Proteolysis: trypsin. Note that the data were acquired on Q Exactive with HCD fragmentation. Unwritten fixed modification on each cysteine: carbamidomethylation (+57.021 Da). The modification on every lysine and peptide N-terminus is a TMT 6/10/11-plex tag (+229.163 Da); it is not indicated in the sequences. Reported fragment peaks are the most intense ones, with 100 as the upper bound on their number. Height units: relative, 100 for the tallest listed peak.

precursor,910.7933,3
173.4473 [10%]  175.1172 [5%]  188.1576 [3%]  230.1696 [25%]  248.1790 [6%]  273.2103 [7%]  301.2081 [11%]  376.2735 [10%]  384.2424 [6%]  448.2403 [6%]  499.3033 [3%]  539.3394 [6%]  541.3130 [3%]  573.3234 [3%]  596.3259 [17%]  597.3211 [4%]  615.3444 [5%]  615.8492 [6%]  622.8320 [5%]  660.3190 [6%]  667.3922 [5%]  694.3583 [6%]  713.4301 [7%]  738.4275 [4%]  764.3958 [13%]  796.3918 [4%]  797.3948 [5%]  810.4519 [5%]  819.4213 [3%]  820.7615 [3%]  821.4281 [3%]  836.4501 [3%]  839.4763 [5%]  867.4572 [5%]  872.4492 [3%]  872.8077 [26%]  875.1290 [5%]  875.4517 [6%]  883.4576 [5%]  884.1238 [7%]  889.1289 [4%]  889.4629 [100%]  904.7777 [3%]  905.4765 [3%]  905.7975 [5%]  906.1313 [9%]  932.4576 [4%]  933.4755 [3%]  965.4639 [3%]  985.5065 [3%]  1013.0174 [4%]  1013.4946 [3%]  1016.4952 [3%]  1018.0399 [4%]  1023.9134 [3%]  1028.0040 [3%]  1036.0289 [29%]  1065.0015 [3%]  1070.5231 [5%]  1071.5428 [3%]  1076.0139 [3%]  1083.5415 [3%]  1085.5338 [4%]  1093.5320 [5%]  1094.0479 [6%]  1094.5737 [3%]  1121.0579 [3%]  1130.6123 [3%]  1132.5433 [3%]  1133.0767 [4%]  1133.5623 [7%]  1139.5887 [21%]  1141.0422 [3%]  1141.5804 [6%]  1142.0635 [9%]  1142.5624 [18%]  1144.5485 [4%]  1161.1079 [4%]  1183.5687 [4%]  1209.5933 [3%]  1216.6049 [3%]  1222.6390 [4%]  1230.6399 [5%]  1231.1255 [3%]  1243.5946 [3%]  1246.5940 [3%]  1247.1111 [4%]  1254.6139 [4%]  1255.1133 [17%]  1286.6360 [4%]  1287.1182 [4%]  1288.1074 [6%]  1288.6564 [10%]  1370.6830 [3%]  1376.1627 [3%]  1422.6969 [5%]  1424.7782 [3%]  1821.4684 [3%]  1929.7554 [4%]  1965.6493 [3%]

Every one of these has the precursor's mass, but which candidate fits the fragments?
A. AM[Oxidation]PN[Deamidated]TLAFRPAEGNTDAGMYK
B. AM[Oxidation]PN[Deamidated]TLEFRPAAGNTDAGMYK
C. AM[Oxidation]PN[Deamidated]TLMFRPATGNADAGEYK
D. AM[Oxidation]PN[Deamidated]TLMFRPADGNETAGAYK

It is D, AM[Oxidation]PN[Deamidated]TLMFRPADGNETAGAYK. Matched ions (b and y): 9 for A, 9 for B, 11 for C and 16 for D.

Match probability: 0.98
Fragment matches:
230.1696 → tag ion
273.2103 → a1
301.2081 → b1
376.2735 → y1
384.2424 → b2-64
448.2403 → b2
539.3394 → y2
596.3259 → b4-64
660.3190 → b4
667.3922 → y4
694.3583 → b10-18(2+)
738.4275 → y5
796.3918 → b12(2+)
810.4519 → b6-64
839.4763 → y6
904.7777 → p-18(3+)
985.5065 → y16(2+)
1036.0289 → y17(2+)
1093.5320 → y18(2+)
1133.0767 → y19-18(2+)
1133.5623 → y19-17(2+)
1139.5887 → y9
1142.0635 → y19(2+)
1142.5624 → y19(2+)+i
1254.6139 → y10
1422.6969 → y12